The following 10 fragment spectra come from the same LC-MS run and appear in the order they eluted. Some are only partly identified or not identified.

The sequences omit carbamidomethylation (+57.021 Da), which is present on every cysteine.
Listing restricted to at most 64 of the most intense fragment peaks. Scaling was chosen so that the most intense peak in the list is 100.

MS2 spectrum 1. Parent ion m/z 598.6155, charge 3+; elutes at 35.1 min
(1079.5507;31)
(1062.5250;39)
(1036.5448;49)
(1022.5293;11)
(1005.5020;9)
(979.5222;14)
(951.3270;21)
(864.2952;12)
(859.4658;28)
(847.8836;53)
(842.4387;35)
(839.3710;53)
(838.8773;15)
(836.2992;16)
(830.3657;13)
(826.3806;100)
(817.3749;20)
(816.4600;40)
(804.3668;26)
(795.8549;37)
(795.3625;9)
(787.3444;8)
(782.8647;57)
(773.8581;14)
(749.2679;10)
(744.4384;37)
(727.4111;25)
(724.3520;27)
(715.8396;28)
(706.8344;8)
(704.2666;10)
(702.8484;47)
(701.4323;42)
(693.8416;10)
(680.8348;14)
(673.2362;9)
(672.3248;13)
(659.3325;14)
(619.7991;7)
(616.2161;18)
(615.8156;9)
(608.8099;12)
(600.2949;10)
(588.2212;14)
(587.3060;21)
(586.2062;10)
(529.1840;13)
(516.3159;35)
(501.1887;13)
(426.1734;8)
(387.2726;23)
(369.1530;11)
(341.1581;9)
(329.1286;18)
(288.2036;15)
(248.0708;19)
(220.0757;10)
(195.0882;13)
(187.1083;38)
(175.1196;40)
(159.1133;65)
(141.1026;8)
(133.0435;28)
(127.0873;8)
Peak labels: none
Potential peptides: none found

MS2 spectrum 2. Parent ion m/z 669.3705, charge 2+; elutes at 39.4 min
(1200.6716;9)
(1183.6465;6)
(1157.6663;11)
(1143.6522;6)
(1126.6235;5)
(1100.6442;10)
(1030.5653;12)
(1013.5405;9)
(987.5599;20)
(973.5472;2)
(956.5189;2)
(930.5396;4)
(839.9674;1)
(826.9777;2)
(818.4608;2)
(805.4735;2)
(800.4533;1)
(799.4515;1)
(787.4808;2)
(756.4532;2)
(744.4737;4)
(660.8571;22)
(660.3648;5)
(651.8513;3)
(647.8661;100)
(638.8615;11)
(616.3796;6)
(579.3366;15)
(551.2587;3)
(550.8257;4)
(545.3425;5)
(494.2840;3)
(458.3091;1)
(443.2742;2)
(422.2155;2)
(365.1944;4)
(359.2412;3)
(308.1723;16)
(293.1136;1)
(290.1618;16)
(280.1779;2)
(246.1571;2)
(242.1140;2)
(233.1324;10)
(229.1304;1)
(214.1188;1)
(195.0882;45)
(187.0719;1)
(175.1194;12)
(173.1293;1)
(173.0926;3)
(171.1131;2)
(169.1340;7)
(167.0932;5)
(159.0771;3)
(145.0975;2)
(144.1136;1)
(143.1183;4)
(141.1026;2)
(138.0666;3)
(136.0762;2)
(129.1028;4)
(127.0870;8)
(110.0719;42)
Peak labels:
175.1194 → y1
246.1571 → y2
359.2412 → y3
458.3091 → y4
545.3425 → y5
616.3796 → y6
787.4808 → y7
973.5472 → y9
1030.5653 → y10
1143.6522 → y11
1200.6716 → y12
195.0882 → b2
308.1723 → b3
365.1944 → b4
422.2155 → b5
551.2587 → b6
229.1304 → y2-NH3
956.5189 → y9-NH3
1013.5405 → y10-NH3
1126.6235 → y11-NH3
1183.6465 → y12-NH3
290.1618 → b3-H2O
167.0932 → a2
280.1779 → a3
660.3648 → prec-H2O^2
660.8571 → prec-NH3^2
143.1183 → internal GI-CO
159.0771 → internal AS
171.1131 → internal GI
187.0719 → internal GE
110.0719 → immonium H
Potential peptides:
1. HGIGGEK(+43.01)ASVLAR - 90%
Modifications: carbamylation on K7
Chemical formula: C56H96N20O18
Calculated monoisotopic mass: 1336.7211 Da
Explained intensity: 51%
Backbone bonds with an ion: 12 of 12
Protein: DNA-directed RNA polymerase subunit Rpo1C (rpo1C, Q6LXI7)
Residues the ladder does not order: none

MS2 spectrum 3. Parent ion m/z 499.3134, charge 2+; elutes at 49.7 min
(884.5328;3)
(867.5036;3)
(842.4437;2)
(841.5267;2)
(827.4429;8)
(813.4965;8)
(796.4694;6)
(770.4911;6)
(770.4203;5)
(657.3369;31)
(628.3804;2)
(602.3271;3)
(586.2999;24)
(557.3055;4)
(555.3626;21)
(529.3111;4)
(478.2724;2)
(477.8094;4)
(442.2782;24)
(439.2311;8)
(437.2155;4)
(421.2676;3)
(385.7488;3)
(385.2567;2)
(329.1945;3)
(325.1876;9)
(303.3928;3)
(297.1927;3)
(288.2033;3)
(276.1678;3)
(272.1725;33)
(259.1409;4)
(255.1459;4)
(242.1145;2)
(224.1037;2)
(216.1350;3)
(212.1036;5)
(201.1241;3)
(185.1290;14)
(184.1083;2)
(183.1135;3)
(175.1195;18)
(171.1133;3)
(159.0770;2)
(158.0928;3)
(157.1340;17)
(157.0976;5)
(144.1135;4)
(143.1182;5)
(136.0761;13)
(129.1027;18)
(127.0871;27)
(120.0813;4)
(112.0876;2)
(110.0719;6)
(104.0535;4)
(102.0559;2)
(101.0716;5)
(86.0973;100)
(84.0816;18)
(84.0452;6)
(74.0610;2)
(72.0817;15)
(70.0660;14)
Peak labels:
175.1195 → y1
272.1725 → y2
385.2567 → y3
442.2782 → y4
555.3626 → y5
813.4965 → y7
884.5328 → y8
185.1290 → b2
158.0928 → y1-NH3
255.1459 → y2-NH3
796.4694 → y7-NH3
867.5036 → y8-NH3
157.1340 → a2
143.1182 → internal LG-CO
159.0770 → internal AS
171.1133 → internal LG
259.1409 → internal SK(+43.01)
70.0660 → immonium P
86.0973 → immonium L/I
112.0876 → immonium R-NH3
Potential peptides:
1. IASK(+43.01)LGLPR - 70%
2. (+43.01)-IASKLGLPR - 20%
Protein: Transcription initiation factor IIB (tfb, Q6M176)

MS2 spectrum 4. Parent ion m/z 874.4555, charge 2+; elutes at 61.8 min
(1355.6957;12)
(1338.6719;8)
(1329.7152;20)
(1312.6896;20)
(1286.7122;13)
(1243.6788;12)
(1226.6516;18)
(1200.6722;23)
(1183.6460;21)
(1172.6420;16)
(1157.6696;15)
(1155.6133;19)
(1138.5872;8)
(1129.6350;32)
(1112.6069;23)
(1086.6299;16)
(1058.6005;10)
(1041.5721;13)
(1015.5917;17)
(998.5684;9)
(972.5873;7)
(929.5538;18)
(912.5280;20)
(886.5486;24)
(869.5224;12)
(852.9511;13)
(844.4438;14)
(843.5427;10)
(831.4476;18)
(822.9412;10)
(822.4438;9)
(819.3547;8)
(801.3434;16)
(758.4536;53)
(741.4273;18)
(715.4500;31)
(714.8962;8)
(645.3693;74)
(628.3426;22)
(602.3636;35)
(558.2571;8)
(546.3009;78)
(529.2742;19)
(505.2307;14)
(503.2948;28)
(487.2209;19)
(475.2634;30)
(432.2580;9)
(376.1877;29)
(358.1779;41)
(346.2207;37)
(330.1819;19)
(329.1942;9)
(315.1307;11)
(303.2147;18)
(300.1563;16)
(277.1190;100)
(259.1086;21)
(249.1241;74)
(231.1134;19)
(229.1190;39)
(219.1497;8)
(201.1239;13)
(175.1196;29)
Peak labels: none
Potential peptides: none found

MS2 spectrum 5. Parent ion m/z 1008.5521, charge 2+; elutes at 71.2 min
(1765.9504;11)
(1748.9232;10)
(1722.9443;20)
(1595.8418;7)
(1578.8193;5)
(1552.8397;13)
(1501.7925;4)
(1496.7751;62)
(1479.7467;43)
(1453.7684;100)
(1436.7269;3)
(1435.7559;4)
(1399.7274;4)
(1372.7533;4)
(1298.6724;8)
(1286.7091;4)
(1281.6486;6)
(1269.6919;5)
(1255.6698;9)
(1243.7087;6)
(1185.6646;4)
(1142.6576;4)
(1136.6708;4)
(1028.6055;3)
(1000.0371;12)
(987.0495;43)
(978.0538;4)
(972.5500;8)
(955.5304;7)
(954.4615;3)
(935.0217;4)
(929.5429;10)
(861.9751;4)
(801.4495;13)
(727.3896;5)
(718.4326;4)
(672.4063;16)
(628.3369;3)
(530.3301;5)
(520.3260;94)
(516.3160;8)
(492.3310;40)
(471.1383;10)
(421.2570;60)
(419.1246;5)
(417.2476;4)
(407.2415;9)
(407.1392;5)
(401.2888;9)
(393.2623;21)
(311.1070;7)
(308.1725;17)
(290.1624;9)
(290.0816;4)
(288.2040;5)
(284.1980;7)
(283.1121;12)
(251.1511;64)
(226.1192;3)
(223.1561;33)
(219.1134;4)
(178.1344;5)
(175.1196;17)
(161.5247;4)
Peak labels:
175.1196 → y1
417.2476 → y3
530.3301 → y4
1298.6724 → y10
1399.7274 → y11
1496.7751 → y12
1595.8418 → y13
1765.9504 → y15
251.1511 → b2
308.1725 → b3
421.2570 → b4
520.3260 → b5
718.4326 → b7
1281.6486 → y10-NH3
1479.7467 → y12-NH3
1578.8193 → y13-NH3
1748.9232 → y15-NH3
290.1624 → b3-H2O
223.1561 → a2
393.2623 → a4
492.3310 → a5
1000.0371 → prec-NH3^2
284.1980 → internal LGL
Potential peptides:
1. HLGLVPTPENK(+43.01)QELLER - 80%

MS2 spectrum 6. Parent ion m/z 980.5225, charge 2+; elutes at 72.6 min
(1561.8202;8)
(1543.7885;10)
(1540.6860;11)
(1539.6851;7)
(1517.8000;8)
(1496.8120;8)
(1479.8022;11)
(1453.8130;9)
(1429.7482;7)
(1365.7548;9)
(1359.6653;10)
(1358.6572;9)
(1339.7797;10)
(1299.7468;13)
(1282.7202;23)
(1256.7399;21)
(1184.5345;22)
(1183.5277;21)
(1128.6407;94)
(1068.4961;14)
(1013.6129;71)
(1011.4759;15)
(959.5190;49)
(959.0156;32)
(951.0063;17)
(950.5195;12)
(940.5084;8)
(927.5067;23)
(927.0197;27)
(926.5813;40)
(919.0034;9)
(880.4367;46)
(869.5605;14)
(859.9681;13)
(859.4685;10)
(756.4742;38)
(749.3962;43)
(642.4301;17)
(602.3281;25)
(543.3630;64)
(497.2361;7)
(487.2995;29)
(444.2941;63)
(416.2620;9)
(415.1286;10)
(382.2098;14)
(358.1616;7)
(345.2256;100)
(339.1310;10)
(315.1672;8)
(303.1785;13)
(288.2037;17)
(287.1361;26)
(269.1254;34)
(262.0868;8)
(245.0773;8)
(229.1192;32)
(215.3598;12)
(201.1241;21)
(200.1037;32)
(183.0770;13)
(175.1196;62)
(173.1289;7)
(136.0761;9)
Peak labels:
175.1196 → y1
288.2037 → y2
345.2256 → y3
444.2941 → y4
543.3630 → y5
642.4301 → y6
756.4742 → y7
869.5605 → y8
926.5813 → y9
1013.6129 → y10
1128.6407 → y11
1299.7468 → y12
200.1037 → b2
287.1361 → b3
1282.7202 → y12-NH3
1429.7482 → y13-NH3
1543.7885 → y14-NH3
183.0770 → b2-NH3
269.1254 → b3-H2O
382.2098 → b4-H2O
497.2361 → b5-NH3
173.1289 → internal SL-CO
201.1241 → internal SL
262.0868 → internal NM(+15.99)
315.1672 → internal SLN
Potential peptides:
1. AQSLNM(+15.99)K(+43.01)DSGLNVVVGLR - 90%
Modifications: oxidation on M6 and carbamylation on K7
Chemical formula: C81H142N26O28S
Calculated monoisotopic mass: 1959.0208 Da
Explained intensity: 55%
Backbone bonds with an ion: 14 of 17
Protein: Ketol-acid reductoisomerase (NADP(+)) (ilvC, Q6LZH4)
Residues the ladder does not order: A1-Q2, L4-M6

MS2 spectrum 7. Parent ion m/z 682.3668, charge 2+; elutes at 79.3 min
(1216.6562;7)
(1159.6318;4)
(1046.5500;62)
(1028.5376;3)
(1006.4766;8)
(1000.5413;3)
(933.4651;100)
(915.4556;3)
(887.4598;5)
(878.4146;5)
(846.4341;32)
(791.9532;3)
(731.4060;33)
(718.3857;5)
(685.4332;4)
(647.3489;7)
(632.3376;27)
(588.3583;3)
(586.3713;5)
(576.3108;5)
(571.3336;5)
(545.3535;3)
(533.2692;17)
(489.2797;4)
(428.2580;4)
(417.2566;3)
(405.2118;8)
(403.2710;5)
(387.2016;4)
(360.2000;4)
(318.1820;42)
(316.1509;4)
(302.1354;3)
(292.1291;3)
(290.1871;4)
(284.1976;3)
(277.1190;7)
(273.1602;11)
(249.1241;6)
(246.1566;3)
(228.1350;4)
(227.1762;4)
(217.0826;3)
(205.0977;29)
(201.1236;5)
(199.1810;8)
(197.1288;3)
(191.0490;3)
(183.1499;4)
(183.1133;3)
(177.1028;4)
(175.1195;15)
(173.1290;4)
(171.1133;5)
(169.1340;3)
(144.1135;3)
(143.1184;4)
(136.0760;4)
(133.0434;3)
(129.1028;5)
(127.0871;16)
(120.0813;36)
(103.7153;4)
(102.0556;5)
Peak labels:
175.1195 → y1
405.2118 → y3
533.2692 → y4
632.3376 → y5
731.4060 → y6
846.4341 → y7
933.4651 → y8
1046.5500 → y9
1159.6318 → y10
1216.6562 → y11
205.0977 → b2
318.1820 → b3
387.2016 → y3-H2O
915.4556 → y8-H2O
1028.5376 → y9-H2O
177.1028 → a2
290.1871 → a3
143.1184 → internal GI-CO
171.1133 → internal GI
173.1290 → internal LS-CO
183.1133 → internal LS-H2O
199.1810 → internal IL-CO
201.1236 → internal LS
227.1762 → internal IL
228.1350 → internal VQ
284.1976 → internal GIL
302.1354 → internal SDV
316.1509 → internal LSD
120.0813 → immonium F
Potential peptides:
1. FGILSDVVQT(+27.99)TR - 45%
2. FGILSDVVQTT(+27.99)R - 45%

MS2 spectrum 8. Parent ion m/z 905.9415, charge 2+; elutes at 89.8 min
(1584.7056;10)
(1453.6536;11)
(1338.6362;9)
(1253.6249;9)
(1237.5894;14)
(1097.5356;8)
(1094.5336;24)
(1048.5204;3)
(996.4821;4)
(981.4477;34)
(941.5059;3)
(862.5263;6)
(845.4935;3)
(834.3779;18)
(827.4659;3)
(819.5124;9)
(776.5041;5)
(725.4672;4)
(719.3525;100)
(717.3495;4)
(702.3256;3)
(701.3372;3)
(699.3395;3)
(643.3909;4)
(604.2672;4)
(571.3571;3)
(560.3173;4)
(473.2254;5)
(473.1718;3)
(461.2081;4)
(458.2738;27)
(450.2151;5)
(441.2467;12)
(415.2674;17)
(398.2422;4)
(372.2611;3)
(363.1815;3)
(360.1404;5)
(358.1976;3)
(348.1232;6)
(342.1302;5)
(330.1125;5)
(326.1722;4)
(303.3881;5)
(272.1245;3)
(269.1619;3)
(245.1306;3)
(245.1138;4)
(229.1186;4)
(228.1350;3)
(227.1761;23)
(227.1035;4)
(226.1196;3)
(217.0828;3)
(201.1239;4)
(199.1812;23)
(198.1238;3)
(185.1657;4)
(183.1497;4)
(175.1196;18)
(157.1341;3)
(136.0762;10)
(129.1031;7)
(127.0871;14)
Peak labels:
175.1196 → y1
996.4821 → y8
1097.5356 → y9
1253.6249 → y11
272.1245 → b3
136.0762 → immonium Y
Potential peptides:
1. DGVADVGVTGYDLMLER at M+1 - 60%

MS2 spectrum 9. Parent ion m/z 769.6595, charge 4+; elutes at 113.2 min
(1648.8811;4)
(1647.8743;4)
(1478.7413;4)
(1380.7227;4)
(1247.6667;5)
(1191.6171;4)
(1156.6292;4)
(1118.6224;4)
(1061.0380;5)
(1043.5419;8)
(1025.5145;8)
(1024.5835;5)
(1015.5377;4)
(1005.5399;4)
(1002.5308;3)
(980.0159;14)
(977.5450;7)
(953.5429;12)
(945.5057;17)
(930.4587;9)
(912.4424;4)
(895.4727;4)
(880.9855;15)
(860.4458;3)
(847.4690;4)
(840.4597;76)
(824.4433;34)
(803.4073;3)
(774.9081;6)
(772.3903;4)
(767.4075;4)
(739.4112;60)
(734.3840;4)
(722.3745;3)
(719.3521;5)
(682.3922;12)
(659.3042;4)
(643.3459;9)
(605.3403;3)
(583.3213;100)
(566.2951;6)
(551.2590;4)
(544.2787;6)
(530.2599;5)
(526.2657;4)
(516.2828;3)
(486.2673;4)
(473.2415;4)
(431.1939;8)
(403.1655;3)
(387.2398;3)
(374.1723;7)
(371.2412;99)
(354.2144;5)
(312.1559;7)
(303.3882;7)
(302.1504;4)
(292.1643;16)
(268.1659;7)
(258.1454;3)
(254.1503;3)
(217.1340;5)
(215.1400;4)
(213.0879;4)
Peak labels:
371.2412 → y3
486.2673 → y4
583.3213 → y5
292.1643 → y5^2
682.3922 → y6
739.4112 → y7
840.4597 → y8
953.5429 → y9
1024.5835 → y10
268.1659 → b3
544.2787 → b5
643.3459 → b6
772.3903 → b7
930.4587 → b9
1043.5419 → b10
1156.6292 → b11
1380.7227 → b13
774.9081 → b15^2
1647.8743 → b16
824.4433 → b16^2
880.9855 → b17^2
945.5057 → b18^2
1025.5145 → b19^2
1061.0380 → b20^2
354.2144 → y3-NH3
566.2951 → y5-NH3
526.2657 → b5-H2O
912.4424 → b9-H2O
516.2828 → a5
213.0879 → internal PD
215.1400 → internal IT
254.1503 → internal GVP
258.1454 → internal TGV
302.1504 → internal GPF
312.1559 → internal VPD
374.1723 → internal PFE
403.1655 → internal LEC
431.1939 → internal GPFE
473.2415 → internal PFEV
1648.8811 → b16 M+1
Potential peptides:
1. IGPFEVESALISHPAVLECAITGVPDPVR at M+2 - 99%
Modifications: only the fixed ones
Chemical formula: C138H221N35O42S
Calculated monoisotopic mass: 3072.5954 Da
Explained intensity: 84%
Backbone bonds with an ion: 20 of 28
Residues the ladder does not order: I1-P3, F4-E5, S8-A9, S12-H13, P14-A15, P27-R29

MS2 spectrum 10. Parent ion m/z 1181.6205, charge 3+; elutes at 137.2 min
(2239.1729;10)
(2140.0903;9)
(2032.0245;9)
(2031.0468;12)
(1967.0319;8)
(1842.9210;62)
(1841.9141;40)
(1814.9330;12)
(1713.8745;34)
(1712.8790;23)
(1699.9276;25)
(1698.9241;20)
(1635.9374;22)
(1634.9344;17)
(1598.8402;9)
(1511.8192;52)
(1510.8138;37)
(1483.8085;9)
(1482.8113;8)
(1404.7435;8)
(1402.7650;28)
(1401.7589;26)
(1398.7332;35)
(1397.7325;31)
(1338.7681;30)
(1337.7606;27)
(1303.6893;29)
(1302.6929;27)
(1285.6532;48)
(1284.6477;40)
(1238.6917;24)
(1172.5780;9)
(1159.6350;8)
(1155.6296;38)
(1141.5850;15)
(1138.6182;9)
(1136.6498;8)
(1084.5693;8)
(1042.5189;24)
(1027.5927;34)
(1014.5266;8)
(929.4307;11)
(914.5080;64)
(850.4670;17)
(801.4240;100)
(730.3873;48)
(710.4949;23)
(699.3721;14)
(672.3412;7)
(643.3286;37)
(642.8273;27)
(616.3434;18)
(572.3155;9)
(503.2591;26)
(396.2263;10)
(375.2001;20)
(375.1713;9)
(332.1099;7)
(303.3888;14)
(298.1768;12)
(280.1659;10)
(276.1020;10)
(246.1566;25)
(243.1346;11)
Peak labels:
246.1566 → y2
375.2001 → y3
503.2591 → y4
616.3434 → y5
730.3873 → y6
801.4240 → y7
914.5080 → y8
1027.5927 → y9
1302.6929 → y11
1401.7589 → y12
1698.9241 → y15
929.4307 → b9
1042.5189 → b10
1284.6477 → b12
642.8273 → b12^2
1397.7325 → b13
699.3721 → b13^2
1510.8138 → b14
1712.8790 → b16
1841.9141 → b17
1138.6182 → y10-NH3
1238.6917 → y11-CH4SO
1285.6532 → y11-NH3
643.3286 → y11-NH3^2
1337.7606 → y12-CH4SO
1482.8113 → y13-H2O
1483.8085 → y13-NH3
1634.9344 → y15-CH4SO
2239.1729 → y20-NH3
1014.5266 → a10
243.1346 → internal EI
276.1020 → internal M(+15.99)Q
280.1659 → internal PTV-H2O
298.1768 → internal PTV
332.1099 → internal ESD
375.1713 → internal VM(+15.99)Q
672.3412 → internal PTVVM(+15.99)Q
1303.6893 → y11 M+1
1338.7681 → y12-CH4SO M+1
1398.7332 → b13 M+1
1402.7650 → y12 M+1
1511.8192 → b14 M+1
1635.9374 → y15-CH4SO M+1
1699.9276 → y15 M+1
1713.8745 → b16 M+1
1842.9210 → b17 M+1
Potential peptides:
1. ALGAESDREIIELISDEPTVVM(+15.99)QLIANLQEAR at M+3 - 99%
Modifications: oxidation on M22
Chemical formula: C151H255N41O54S
Calculated monoisotopic mass: 3538.8189 Da
Explained intensity: 85%
Backbone bonds with an ion: 17 of 31
Residues the ladder does not order: A1-E9, I11-E12, S15-D16, P18-V20, M22-Q23, A31-R32

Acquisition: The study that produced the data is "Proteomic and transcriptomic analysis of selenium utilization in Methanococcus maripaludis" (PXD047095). Sample from Methanococcus maripaludis. The study asks which genes and proteins of the methanogenic archaeon Methanococcus maripaludis respond to selenium supply. Five replicate cultures grown with selenite (culture 0) were serially passaged eight times in selenium-free medium (cultures 1 to 8), and the proteome and transcriptome of selenium-adequate and selenium-depleted cells were compared. Selenium sources and putative transporter mutants were further tested with a reporter strain. Cell pellets lysed in urea/thiourea, reduced with DTT, alkylated with iodoacetamide, trypsin digested, ZipTip C18 desalted; nanoLC on Acclaim PepMap C18 with label-free DDA on a Q Exactive HF via NanoMate. Sample conditions: strain: JJ (DSM 2067); genome: CP026606; material: cells; medium: McSe medium. Digestion of the proteins employed trypsin. Ions fragmented via HCD.